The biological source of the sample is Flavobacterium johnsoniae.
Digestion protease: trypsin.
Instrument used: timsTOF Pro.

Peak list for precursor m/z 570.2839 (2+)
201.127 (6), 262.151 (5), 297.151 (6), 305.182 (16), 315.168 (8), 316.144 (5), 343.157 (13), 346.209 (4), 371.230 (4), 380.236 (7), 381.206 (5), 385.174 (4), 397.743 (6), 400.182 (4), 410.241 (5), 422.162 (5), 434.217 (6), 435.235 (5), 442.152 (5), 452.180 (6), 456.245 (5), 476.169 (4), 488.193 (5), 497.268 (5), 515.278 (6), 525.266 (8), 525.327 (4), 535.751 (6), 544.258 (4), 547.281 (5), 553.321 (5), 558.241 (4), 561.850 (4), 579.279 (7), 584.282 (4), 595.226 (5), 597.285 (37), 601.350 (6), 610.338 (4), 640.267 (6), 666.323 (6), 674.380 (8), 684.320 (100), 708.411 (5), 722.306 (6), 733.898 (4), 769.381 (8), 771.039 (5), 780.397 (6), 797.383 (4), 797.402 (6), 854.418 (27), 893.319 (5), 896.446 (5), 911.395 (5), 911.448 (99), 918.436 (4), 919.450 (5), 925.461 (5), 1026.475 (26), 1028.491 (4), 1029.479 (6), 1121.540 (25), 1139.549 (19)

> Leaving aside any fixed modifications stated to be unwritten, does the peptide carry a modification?
No, none.

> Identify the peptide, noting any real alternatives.
  LDGGLSYETGK (prob. 0.99)

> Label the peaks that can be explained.
a2	201.127
y3	305.182
a4	315.168
b4	343.157
y4	434.217
b5	456.245
b6-H2O	525.266
y5-H2O	579.279
y5	597.285
y6	684.320
y7	797.402
y8	854.418
y9	911.448
b9-H2O	918.436
y10	1026.475
p	1139.549

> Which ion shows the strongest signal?
The ion y6 gives the peak at m/z 684.320; it corresponds to the last 6 residues (SYETGK), charge 1+.

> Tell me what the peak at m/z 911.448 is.
m/z 911.448 corresponds to y9, i.e. the last 9 residues (GGLSYETGK), charge 1+.

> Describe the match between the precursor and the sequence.
Calculation gives m/z 570.2826, hence an error of +2.3 ppm.